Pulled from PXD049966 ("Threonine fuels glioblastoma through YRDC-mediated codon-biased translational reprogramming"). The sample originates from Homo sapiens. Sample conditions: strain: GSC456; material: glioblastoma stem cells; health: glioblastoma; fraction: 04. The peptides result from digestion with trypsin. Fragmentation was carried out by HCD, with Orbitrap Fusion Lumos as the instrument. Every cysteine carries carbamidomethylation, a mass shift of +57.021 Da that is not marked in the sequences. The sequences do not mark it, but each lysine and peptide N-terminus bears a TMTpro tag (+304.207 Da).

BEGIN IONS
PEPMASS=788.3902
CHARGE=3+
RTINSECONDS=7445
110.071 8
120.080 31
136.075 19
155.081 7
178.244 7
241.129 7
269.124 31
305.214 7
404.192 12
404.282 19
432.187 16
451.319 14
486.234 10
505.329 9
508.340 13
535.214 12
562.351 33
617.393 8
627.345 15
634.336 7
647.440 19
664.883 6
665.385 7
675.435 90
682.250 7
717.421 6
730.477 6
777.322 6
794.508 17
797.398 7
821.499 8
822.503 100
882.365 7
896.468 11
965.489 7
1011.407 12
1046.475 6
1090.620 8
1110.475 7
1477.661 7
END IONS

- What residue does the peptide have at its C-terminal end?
  Aspartate (D)

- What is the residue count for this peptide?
  18 amino acid residues.

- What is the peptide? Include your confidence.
  VTGLFPGNYVESIM(ox)HYTD
P(correct): 99%

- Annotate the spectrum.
  imm H 110.071, imm F 120.080, imm Y 136.075, int PG 155.081, int PGN 269.124, whole tag 305.214, b(1) 404.282, int PGNY 432.187, b(2) 505.329, y(4) 535.214, b(3) 562.351, a(4) 647.440, b(4) 675.435, y(5) 682.250, y(6)-H2O 777.322, a(5) 794.508, b(5) 822.503, y(7) 882.365, y(8) 1011.407, y(9)-CH4SO 1046.475, b(8) 1090.620, y(9) 1110.475, y(13)-CH4SO 1477.661

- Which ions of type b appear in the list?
  b1, b2, b3, b4, b5 and b8.

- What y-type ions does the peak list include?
  y4, y5, y7, y8 and y9.

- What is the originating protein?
  Abl interactor 1 (ABI1, Q8IZP0), residues 491 to 508.

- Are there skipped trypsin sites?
  There are none.